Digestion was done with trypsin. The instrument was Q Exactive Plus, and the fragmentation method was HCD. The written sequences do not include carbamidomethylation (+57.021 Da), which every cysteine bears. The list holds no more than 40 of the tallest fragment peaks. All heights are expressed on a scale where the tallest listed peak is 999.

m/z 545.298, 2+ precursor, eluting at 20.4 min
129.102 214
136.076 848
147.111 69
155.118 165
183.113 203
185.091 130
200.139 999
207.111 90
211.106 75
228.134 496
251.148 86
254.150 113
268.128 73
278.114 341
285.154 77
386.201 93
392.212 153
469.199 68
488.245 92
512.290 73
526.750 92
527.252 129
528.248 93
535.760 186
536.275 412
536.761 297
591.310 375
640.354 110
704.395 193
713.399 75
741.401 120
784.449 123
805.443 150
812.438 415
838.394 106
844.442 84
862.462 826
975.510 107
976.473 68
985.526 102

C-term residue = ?
Lysine (K)

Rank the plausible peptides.
  NLGTIAQSGTK (firm, 99%)

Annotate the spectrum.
{"a2": 200.139, "y9": 862.462, "b2": 228.134, "y6": 591.310, "y1-H2O": 129.102, "y7": 704.395, "y4": 392.212, "y8": 805.443, "b4": 386.201, "y9-H2O": 844.442, "b3": 285.154, "b2-NH3": 211.106, "b3-NH3": 268.128, "y1": 147.111}

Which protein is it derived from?
Endoplasmin homolog (grp94, Q9NKX1), residues 140 to 150.